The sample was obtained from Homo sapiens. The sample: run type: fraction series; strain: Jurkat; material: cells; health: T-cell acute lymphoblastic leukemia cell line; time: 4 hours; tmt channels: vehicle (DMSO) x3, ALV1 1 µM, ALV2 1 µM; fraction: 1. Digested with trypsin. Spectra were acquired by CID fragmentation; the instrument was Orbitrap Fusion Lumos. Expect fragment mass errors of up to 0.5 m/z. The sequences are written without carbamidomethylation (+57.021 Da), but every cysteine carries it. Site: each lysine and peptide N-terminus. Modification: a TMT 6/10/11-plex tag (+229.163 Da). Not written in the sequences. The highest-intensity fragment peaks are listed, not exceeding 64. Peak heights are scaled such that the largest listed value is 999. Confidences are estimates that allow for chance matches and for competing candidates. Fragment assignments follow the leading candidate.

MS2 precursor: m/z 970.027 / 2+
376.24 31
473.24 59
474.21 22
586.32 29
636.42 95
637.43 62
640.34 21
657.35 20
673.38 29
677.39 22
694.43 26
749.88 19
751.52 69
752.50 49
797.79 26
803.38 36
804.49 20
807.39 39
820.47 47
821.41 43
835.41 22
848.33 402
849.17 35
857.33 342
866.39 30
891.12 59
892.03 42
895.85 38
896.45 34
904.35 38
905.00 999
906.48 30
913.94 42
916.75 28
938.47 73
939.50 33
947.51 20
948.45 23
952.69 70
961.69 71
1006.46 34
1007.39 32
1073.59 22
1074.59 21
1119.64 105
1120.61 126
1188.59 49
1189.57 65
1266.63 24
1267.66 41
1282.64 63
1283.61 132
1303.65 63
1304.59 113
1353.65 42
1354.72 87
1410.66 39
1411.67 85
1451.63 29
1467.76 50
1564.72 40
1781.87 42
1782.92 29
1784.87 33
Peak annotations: 636.42 (y3), 751.52 (y4), 1303.65 (b10), 473.24 (b2), 1188.59 (b9), 1353.65 (y10), 376.24 (y1), 866.39 (y5), 673.38 (b4), 586.32 (b3), 1266.63 (y9), 474.21 (b2 isotope), 677.39 (y10^2), 1073.59 (b8)
Peptide candidates:
  NEISGTLEDDFLK - very strong, 99%
Modifications: only the fixed ones; Molecular formula: C80[13C]8H141N17[15N]2O29; Share of listed intensity explained: 13%; Backbone bonds with an ion: 7 of 12; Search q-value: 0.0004; From protein: Uncharacterized protein NKAPD1 (NKAPD1, Q6ZUT1); Organism: Homo sapiens; Observed mass: 1938.039 Da; Residues whose order the peaks leave open: N1-E2, G5-E8, F11-L12